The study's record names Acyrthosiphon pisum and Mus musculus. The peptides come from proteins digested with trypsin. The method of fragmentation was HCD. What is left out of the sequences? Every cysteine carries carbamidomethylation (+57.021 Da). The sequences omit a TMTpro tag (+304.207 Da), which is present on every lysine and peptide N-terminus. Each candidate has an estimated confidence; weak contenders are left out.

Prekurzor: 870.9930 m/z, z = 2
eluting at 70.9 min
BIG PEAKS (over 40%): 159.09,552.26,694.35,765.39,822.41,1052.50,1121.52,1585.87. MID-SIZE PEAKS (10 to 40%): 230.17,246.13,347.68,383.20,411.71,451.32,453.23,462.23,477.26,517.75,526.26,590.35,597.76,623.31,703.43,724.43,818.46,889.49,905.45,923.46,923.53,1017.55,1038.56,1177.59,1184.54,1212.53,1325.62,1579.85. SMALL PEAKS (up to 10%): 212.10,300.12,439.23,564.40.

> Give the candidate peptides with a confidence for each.
GDILDAQCLK (0.99)

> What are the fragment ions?
y1 +K 451.32; y2 +L 564.40; y3 +C 724.43; y5 +AQ 923.53; y6 +D 1038.56; b2 +GD 477.26; b3 +I 590.35; b4 +L 703.43; b5 +D 818.46; b6 +A 889.49; b7 +Q 1017.55; b8 +C 1177.59

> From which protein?
NADPH-dependent 3-keto-steroid reductase Hsd3b4 (Hsd3b4, Q61767, Mus musculus), residues 61 to 70; it is shared, with other genes numbering 2.